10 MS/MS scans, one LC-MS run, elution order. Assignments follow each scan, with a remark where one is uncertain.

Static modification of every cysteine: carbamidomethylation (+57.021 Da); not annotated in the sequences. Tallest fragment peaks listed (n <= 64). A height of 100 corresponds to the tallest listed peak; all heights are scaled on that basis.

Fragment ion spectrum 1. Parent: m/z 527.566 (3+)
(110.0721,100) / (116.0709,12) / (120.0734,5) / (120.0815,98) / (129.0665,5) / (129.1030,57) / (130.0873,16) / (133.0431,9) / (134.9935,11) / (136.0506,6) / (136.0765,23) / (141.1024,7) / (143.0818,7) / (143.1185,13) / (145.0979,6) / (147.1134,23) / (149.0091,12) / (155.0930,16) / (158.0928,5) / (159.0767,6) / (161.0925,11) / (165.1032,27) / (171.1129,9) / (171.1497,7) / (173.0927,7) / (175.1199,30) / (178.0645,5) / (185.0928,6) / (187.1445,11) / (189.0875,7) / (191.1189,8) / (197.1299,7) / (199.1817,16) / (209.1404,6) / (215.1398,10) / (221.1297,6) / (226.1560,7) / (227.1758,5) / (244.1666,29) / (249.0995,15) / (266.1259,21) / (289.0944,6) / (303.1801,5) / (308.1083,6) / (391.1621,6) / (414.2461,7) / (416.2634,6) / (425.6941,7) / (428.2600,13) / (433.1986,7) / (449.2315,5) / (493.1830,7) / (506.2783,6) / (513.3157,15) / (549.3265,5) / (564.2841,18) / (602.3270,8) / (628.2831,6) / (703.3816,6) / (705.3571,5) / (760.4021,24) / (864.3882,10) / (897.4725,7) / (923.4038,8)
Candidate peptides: {"FCQSCHGTGEIQR isolated at M+1": "98%"}
Modified residues: only the fixed ones
Monoisotopic mass: 1578.6667 Da
Bonds covered: 8 of 12
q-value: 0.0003
Measured neutral mass: 1579.676 Da (M+1 peak)
Order not fixed by the main ion series: F1-C2, Q3-C5, G9-E10
Fragment annotation: {"Imm-H": 110.07, "Imm-F": 120.08, "Imm-C(cam)": 133.04, "y1-NH3": 158.09, "y1": 175.12, "y2": 303.18, "b2": 308.11, "y3": 416.26, "y8²⁺": 449.23, "y5": 602.33, "y11-NH3²⁺": 628.28, "y6": 703.38, "y7": 760.40, "y8": 897.47}

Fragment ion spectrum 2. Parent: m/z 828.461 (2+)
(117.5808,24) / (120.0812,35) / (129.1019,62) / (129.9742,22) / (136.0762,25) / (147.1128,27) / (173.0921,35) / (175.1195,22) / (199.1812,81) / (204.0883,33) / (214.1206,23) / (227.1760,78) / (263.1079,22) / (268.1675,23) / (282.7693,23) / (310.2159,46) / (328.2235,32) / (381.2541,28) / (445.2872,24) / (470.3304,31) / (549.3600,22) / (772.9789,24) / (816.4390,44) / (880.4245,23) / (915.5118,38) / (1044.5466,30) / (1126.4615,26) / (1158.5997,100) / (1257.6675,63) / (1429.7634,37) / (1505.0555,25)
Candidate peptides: {"ILTAVNEVNEQQK(+14.02)R": "55%", "ILTAVNEVNE(+14.02)QQKR": "30%"}
Measured neutral mass: 1654.907 Da
Fragment annotation under the best match: {"int TA": 173.09, "y1": 175.12, "a2": 199.18, "int VN": 214.12, "b2": 227.18, "b3-H2O": 310.22, "b3": 328.22, "b4-H2O": 381.25, "y3": 445.29, "y6": 816.44, "y7": 915.51, "y8": 1044.55, "y9": 1158.60, "y10": 1257.67, "y12": 1429.76}

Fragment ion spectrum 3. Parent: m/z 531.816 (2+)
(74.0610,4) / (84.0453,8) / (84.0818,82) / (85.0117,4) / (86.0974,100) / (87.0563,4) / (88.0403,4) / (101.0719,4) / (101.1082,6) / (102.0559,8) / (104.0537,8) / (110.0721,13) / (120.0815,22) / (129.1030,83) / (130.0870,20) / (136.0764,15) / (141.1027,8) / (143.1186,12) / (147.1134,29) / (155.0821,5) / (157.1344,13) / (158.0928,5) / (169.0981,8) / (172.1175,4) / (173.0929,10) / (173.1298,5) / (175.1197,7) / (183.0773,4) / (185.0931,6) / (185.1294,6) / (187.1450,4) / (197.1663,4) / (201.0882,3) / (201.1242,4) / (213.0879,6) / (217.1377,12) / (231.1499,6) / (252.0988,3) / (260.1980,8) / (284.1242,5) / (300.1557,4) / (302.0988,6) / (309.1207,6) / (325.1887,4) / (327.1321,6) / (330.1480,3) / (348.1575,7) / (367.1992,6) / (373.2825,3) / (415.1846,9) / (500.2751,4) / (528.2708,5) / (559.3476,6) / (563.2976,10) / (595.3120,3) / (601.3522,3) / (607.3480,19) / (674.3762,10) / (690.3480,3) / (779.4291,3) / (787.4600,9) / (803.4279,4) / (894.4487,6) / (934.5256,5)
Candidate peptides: {"KFLN(+0.98)GELIK": "99%"}
Modified residues: deamidation on N4
Monoisotopic mass: 1061.6121 Da
Bonds covered: 7 of 8
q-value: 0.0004
Measured neutral mass: 1061.617 Da
Order not fixed by the main ion series: G5-E6
Fragment annotation: {"Imm-E-H2O": 84.05, "Imm-K-NH3": 84.08, "Imm-L/I": 86.10, "a1": 101.11, "Imm-E": 102.06, "Imm-F": 120.08, "y1-H2O": 129.10, "y1-NH3": 130.09, "y1": 147.11, "y2": 260.20, "int GEL": 300.16, "int N(+0.98)GE": 302.10, "y3": 373.28, "int LN(+0.98)GE": 415.18, "y5": 559.35, "y6": 674.38, "b6": 690.35, "y7": 787.46, "b7": 803.43, "y8": 934.53}

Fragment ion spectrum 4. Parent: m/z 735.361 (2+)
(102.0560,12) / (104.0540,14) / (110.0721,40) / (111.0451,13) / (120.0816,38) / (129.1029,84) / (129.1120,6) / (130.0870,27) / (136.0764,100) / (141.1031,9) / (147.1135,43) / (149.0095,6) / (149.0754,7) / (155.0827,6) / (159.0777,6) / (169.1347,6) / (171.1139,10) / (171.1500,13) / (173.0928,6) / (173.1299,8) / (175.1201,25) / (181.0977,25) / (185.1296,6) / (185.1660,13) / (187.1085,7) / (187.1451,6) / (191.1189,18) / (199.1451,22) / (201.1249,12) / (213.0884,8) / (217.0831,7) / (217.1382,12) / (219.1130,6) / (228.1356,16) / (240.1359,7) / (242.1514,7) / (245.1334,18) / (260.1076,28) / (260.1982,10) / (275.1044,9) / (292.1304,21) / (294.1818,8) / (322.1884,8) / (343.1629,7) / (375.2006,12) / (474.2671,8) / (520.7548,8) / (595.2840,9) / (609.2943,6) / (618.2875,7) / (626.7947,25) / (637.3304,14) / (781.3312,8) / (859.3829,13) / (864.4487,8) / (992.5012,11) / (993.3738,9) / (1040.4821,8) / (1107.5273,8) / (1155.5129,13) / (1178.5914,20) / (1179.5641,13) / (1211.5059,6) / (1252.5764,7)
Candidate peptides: {"YQADQNLYVGE(+14.02)R": "85%"}
Modified residues: methylation on E11
Monoisotopic mass: 1468.6947 Da
Bonds covered: 8 of 11
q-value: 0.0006
Measured neutral mass: 1468.707 Da
Order not fixed by the main ion series: Y1-Q2, N6-L7, G10-E11
Fragment annotation: {"Imm-R": 129.11, "Imm-Y": 136.08, "y1": 175.12, "b2-NH3": 275.10, "b2": 292.13, "y3": 375.20, "y4": 474.27, "y5": 637.33, "y7": 864.45, "y8": 992.50, "y9": 1107.53, "y10": 1178.59}

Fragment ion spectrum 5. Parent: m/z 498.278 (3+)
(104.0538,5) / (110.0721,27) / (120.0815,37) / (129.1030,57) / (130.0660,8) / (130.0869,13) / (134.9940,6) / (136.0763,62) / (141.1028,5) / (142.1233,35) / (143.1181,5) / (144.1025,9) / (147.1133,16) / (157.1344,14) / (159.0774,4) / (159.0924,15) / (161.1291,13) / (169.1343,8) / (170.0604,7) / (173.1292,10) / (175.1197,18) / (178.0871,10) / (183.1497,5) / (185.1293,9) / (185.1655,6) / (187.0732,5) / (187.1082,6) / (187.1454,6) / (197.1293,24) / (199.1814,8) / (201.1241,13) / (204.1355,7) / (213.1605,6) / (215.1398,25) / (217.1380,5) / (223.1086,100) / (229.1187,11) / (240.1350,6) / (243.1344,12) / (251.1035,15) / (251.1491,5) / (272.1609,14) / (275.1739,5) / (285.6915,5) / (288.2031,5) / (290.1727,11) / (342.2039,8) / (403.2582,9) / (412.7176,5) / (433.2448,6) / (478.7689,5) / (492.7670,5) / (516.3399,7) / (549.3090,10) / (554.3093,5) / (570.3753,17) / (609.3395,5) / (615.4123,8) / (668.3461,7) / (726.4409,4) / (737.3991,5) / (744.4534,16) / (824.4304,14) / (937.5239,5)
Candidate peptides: {"ELALEISQE(+14.02)YKR": "25%", "ELALEISQEYK(+14.02)R": "15%"}
Measured neutral mass: 1491.812 Da
Fragment annotation under the best match: {"Imm-Y": 136.08, "y1": 175.12, "a2": 215.14, "b2": 243.13, "y6²⁺": 412.72, "y4": 609.34, "y5": 737.40, "y6": 824.43, "y7": 937.52}

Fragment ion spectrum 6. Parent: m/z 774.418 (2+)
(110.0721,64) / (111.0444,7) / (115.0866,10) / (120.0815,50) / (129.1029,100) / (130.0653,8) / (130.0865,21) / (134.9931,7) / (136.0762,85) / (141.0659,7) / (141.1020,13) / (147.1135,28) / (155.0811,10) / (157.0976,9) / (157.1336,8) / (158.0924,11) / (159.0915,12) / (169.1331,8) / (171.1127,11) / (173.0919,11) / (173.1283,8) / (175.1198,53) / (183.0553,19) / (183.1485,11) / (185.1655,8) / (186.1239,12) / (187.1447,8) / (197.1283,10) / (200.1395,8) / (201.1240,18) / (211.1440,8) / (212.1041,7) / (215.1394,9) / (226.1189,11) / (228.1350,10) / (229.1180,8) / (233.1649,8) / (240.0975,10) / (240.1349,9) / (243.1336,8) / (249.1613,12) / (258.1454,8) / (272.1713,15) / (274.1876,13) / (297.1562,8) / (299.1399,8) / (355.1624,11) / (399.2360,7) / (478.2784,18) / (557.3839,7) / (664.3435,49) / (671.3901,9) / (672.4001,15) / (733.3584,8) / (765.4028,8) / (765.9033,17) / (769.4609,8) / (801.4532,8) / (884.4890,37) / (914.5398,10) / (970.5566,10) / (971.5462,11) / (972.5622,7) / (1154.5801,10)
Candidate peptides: {"RLESILGN(+0.98)GEFGVR": "75%"}
Measured neutral mass: 1546.821 Da
Fragment annotation: {"Imm-F": 120.08, "y1-NH3": 158.09, "y1": 175.12, "y2": 274.19, "b3": 399.24, "y4": 478.28, "y6": 664.34, "parent-H2O²⁺": 765.40, "parent-NH3²⁺": 765.90, "b7": 769.46, "b8": 884.49}

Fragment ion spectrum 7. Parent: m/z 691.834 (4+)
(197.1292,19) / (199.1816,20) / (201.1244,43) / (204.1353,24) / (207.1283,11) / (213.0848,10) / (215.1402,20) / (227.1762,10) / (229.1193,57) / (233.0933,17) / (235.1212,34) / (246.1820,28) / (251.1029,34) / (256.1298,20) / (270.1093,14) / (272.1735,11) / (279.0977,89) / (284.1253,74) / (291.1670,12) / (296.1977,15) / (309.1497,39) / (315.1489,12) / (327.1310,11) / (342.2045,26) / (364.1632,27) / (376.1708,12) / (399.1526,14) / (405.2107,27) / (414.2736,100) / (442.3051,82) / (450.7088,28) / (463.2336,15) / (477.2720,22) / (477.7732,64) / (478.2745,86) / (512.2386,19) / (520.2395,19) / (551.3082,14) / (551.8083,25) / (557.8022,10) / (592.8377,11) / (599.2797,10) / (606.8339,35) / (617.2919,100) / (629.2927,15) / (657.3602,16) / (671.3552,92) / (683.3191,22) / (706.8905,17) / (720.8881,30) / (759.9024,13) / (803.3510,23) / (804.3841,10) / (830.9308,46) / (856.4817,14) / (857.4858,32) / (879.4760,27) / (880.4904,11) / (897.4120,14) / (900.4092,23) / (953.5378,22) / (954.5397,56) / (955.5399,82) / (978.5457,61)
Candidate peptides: {"AVEIITHWVPHEVYGMPGEPDNSGK isolated at M+2": "90%"}
Modified residues: none
Monoisotopic mass: 2761.3170 Da
Bonds covered: 7 of 24
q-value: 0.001
Measured neutral mass: 2763.307 Da (M+2 peak)
Order not fixed by the main ion series: A1-M16, G18-E19, G24-K25
Fragment annotation: {"y2": 204.14, "y3": 291.17, "y6²⁺": 309.15, "y4": 405.21, "y9²⁺": 450.71, "y5": 520.24, "y6-H2O": 599.28, "y6": 617.29, "y8": 803.35, "y9": 900.41}

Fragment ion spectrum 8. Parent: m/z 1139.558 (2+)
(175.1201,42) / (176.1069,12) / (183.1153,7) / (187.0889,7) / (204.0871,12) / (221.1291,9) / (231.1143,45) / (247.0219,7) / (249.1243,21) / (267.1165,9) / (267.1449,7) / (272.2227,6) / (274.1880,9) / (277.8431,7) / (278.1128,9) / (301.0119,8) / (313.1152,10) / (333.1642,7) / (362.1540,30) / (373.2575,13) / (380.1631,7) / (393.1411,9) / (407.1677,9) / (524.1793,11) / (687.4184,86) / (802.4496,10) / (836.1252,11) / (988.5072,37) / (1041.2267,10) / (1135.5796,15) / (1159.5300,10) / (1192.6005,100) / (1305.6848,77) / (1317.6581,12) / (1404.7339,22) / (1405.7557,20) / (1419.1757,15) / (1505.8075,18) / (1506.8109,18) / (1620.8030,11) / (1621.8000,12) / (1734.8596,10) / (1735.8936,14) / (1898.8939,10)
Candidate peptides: {"FTMYNDTVIGFGEDGKEVVR isolated at M+1": "99%"}
Modified residues: none
Monoisotopic mass: 2276.0783 Da
Bonds covered: 14 of 19
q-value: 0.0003
Measured neutral mass: 2277.101 Da (M+1 peak)
Order not fixed by the main ion series: F1-T2, N5-D6, G12-E13, G15-E17
Fragment annotation: {"y1": 175.12, "a2": 221.13, "b2-H2O": 231.11, "b2": 249.12, "y2": 274.19, "int YN": 278.11, "b3-H2O": 362.15, "y3": 373.26, "b3": 380.16, "int YND": 393.14, "int MYND": 524.18, "y6": 687.42, "y7": 802.45, "y9": 988.51, "y10": 1135.58, "y11": 1192.60, "y12": 1305.68, "y13": 1404.73, "y14": 1505.81, "y14 M+1": 1506.81, "y16": 1734.86}

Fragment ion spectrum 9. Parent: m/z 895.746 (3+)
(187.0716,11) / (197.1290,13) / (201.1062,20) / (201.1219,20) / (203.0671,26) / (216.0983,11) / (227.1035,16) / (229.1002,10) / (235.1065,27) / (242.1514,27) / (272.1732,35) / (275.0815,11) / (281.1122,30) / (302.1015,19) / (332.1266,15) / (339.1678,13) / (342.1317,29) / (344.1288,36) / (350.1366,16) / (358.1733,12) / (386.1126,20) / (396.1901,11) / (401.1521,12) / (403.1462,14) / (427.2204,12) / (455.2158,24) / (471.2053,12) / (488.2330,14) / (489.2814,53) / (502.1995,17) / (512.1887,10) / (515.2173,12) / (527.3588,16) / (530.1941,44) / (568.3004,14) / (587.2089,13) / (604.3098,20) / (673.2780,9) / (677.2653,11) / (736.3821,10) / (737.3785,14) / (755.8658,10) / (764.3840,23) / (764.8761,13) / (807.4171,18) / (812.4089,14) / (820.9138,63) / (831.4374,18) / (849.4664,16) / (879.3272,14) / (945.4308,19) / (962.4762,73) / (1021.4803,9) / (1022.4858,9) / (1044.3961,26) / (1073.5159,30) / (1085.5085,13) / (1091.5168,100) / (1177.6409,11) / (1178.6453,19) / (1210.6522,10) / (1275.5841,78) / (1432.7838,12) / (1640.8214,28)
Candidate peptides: {"KNDEGESGKKPEDIIPMDGEFSDF isolated at M+1": "90%"}
Modified residues: none
Monoisotopic mass: 2683.1959 Da
Bonds covered: 7 of 23
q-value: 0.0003
Measured neutral mass: 2684.216 Da (M+1 peak)
Order not fixed by the main ion series: K1-D3, E4-E6, S7-K9, P11-I15, P16-E20, F21-S22, D23-F24
Fragment annotation: {"b4-H2O²⁺": 235.11, "y2": 281.11, "int DEG": 302.10, "int PED": 342.13, "int PMD": 344.13, "y3-H2O": 350.14, "b3": 358.17, "int PMDG": 401.15, "int EGES": 403.15, "int PEDI": 455.22, "y4": 515.22, "int PMDGE": 530.19, "int PEDII": 568.30, "b6": 673.28, "int PMDGEF": 677.27, "b14-NH3²⁺": 755.87, "b15-NH3²⁺": 812.41, "b15²⁺": 820.91, "b9": 945.43, "y9": 1044.40, "b10": 1073.52, "b20²⁺": 1085.51, "b15": 1640.82}

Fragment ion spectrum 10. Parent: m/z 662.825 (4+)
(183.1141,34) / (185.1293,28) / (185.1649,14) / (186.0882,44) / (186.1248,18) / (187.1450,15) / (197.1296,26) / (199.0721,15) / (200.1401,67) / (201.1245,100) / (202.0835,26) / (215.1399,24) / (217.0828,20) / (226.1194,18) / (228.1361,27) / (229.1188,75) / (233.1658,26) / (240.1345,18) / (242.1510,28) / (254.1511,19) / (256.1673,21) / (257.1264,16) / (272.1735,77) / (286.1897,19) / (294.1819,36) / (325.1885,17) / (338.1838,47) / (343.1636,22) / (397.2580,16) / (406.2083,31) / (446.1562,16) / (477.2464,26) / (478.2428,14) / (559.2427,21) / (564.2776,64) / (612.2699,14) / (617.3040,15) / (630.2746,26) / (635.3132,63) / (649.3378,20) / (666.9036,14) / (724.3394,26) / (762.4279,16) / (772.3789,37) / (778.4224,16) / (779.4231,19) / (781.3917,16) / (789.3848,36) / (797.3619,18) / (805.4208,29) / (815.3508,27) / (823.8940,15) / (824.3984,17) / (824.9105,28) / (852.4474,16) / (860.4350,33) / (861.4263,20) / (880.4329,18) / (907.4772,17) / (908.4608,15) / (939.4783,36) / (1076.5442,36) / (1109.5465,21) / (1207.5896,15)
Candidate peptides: {"NSEDLAGQIAALQEMHSATEEKFK isolated at M+1": "98%"}
Modified residues: none
Monoisotopic mass: 2646.2595 Da
Bonds covered: 13 of 23
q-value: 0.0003
Measured neutral mass: 2647.271 Da (M+1 peak)
Order not fixed by the main ion series: N1-S2, E3-D4, G7-Q8, L12-E14, A18-K22, F23-K24
Fragment annotation: {"b2": 202.08, "int LAG": 242.15, "int IAA": 256.17, "int AGQ": 257.13, "y2": 294.18, "b4": 446.16, "b5": 559.24, "b6-H2O": 612.27, "b6": 630.27, "y12-NH3²⁺": 724.34, "y13²⁺": 789.38, "b8-H2O": 797.36, "b8": 815.35, "y14²⁺": 824.91, "y7": 852.45, "y15²⁺": 860.44, "y16-NH3²⁺": 908.46, "y8": 939.48, "y9": 1076.54, "y10": 1207.59}

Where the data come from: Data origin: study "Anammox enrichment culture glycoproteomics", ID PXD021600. Species listed for the study: Candidatus Kuenenia stuttgartensis and Candidatus Brocadia sapporoensis. Recorded for this sample: material: enrichment culture biomass. Enzyme: trypsin. Acquisition: HCD on Q Exactive.